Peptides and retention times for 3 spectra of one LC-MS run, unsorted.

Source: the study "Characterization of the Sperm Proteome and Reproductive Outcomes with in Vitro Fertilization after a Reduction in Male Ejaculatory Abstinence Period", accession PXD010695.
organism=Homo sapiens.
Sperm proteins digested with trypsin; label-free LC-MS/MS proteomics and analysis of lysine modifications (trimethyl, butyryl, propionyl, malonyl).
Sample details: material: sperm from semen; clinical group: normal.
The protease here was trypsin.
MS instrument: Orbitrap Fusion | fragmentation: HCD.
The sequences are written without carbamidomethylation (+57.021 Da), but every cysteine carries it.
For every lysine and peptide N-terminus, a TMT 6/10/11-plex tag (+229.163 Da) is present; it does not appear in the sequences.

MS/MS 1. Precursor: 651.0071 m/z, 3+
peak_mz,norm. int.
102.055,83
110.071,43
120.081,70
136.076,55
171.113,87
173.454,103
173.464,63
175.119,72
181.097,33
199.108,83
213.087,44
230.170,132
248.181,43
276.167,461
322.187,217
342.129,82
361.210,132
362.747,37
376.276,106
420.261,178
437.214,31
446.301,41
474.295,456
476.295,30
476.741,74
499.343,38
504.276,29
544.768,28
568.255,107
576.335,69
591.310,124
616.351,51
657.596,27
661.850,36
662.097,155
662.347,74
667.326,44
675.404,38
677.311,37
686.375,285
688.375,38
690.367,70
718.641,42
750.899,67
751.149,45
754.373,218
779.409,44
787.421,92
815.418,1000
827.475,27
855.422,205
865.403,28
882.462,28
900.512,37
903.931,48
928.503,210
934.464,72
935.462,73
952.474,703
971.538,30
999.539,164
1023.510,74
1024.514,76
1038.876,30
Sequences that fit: {"MIPDELAPTYSLDTR": "confident, 99%"}
Fragment matches:
mz,ion
175.119,y1
276.167,y2
504.276,y4
591.310,y5
754.373,y6
855.422,y7
952.474,y8
476.741,y8^2
1023.510,y9
361.210,b1
474.295,b2
686.375,b4
815.418,b5
928.503,b6
999.539,b7
934.464,y8-18
446.301,a2
787.421,a5
900.512,a6
971.538,a7
171.113,int. PT-28
181.097,int. PT-18
199.108,int. PT
213.087,int. PD
342.129,int. PDE
677.311,int. PTYSLD
102.055,E immonium
136.076,Y immonium
230.170,tag ion
935.462,y8-18 isotope
1024.514,y9 isotope
Retention time: 29.7 min

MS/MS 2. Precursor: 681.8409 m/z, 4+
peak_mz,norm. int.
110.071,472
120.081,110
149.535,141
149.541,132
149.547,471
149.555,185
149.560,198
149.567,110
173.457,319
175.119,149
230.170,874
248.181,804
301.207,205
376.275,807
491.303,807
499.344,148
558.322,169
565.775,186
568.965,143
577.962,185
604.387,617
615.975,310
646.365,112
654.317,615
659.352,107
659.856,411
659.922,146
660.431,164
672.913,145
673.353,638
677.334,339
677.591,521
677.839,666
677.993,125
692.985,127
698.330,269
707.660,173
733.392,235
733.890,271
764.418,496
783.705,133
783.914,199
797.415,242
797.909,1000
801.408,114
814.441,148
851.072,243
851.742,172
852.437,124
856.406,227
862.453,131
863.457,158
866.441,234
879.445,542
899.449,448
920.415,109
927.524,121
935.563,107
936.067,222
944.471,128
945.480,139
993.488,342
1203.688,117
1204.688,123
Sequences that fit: {"AWAN(+0.98)QCKFEHNDCLDK": "confident, 99%"}
Fragment matches:
mz,ion
376.275,y1
491.303,y2
604.387,y3
764.418,y4
879.445,y5
993.488,y6
565.775,y7^2
301.207,b1
558.322,b3
673.353,b4
801.408,b5
659.856,b7^2
733.392,b8^2
797.909,b9^2
866.441,b10^2
577.962,b10^3
615.975,b11^3
654.317,b12^3
707.660,b13^3
783.705,b15^3
677.334,precursor-18^4
677.591,precursor-17^4
110.071,H immonium
120.081,F immonium
230.170,tag ion
677.839,precursor-17^4 isotope
733.890,b8^2 isotope
Retention time: 21.7 min

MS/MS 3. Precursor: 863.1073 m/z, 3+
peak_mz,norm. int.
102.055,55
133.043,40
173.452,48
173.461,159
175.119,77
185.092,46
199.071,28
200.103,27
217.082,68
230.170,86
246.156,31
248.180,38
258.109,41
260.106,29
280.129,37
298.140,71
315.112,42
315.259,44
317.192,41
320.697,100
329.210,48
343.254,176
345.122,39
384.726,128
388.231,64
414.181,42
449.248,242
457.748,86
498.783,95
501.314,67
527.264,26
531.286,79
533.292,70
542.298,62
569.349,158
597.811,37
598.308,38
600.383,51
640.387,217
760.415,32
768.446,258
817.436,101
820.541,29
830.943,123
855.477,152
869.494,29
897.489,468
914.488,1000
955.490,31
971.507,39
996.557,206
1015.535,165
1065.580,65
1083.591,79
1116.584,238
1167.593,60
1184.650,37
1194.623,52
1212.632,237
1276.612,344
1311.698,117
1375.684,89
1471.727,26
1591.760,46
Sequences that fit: {"IPEAQEVSEVCTTPGCVIAAAR": "confident, 99%"}
Fragment matches:
mz,ion
175.119,y1
246.156,y2
317.192,y3
388.231,y4
501.314,y5
600.383,y6
760.415,y7
817.436,y8
914.488,y9
457.748,y9^2
1015.535,y10
1116.584,y11
1276.612,y12
1375.684,y13
1591.760,y15
343.254,b1
569.349,b3
640.387,b4
768.446,b5
897.489,b6
996.557,b7
1083.591,b8
1212.632,b9
1311.698,b10
1471.727,b11
1065.580,b8-18
1194.623,b9-18
315.259,a1
869.494,a6
199.071,int. SE-18
200.103,int. AQ
217.082,int. SE
258.109,int. QE
260.106,int. VC
280.129,int. PEA-18
298.140,int. PEA
315.112,int. PGC
414.181,int. PGCV
527.264,int. PGCVI
102.055,E immonium
133.043,C(cam) immonium
230.170,tag ion
Retention time: 27.2 min